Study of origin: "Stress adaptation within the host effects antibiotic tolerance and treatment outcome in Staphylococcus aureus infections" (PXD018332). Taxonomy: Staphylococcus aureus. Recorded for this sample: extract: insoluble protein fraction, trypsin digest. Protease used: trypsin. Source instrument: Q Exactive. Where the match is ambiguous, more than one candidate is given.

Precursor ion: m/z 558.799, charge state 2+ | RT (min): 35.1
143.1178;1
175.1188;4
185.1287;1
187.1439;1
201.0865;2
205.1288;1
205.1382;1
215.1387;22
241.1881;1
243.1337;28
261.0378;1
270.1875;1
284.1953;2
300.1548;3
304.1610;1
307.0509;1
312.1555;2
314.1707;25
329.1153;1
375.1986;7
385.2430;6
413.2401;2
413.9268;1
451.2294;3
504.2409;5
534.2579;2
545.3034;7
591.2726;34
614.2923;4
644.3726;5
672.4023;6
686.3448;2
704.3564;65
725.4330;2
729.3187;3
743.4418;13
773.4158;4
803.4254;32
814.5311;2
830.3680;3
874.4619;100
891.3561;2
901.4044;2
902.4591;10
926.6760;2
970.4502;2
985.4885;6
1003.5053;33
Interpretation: IEAVLSEAER
Certainty: 99%
Modified residues: none | Formula: C47H81N13O18 | Backbone bonds with an ion: 9 of 9
Peaks accounted for: 175.1188 (y1), 304.1610 (y2), 375.1986 (y3), 504.2409 (y4), 591.2726 (y5), 704.3564 (y6), 803.4254 (y7), 874.4619 (y8), 1003.5053 (y9), 243.1337 (b2), 314.1707 (b3), 413.2401 (b4), 686.3448 (y6-H2O), 985.4885 (y9-H2O), 215.1387 (a2), 385.2430 (a4), 201.0865 (internal EA), 284.1953 (internal AVL), 300.1548 (internal EAV)